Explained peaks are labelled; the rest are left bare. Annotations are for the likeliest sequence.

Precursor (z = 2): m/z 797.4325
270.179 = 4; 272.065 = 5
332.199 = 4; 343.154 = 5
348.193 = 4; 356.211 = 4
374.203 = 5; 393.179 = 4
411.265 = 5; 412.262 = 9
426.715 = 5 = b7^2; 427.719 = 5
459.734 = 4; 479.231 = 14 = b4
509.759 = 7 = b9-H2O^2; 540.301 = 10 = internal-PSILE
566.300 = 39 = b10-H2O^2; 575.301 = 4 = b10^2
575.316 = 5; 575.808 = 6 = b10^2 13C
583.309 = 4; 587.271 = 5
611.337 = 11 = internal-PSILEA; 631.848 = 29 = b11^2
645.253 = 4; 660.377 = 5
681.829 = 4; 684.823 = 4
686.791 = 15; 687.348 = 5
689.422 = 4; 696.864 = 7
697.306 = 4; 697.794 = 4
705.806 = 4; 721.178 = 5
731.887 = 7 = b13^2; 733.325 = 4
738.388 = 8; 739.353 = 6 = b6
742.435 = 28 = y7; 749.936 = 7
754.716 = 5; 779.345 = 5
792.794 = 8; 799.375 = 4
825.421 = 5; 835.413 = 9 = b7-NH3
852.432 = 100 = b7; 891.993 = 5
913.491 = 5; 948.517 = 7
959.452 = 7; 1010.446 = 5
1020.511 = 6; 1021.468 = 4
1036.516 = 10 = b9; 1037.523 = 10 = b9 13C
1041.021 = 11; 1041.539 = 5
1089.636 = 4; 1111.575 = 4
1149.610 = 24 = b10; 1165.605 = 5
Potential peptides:
1. NHVQPYIPSILEAL: 99%
Calculated monoisotopic mass: 1592.8562 Da; Mass error: -3.6 ppm; Share of listed intensity explained: 55%; Protein match: Protein Niban 2 (NIBAN2, Q96TA1); Protein positions: 337-350; Observed mass: 1592.850 Da; Termini: one end was not made by the enzyme

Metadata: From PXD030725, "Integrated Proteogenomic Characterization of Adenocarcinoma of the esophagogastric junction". Source organism: Homo sapiens. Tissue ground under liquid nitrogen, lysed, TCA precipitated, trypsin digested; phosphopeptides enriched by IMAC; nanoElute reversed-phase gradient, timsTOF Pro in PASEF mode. The digestion used trypsin.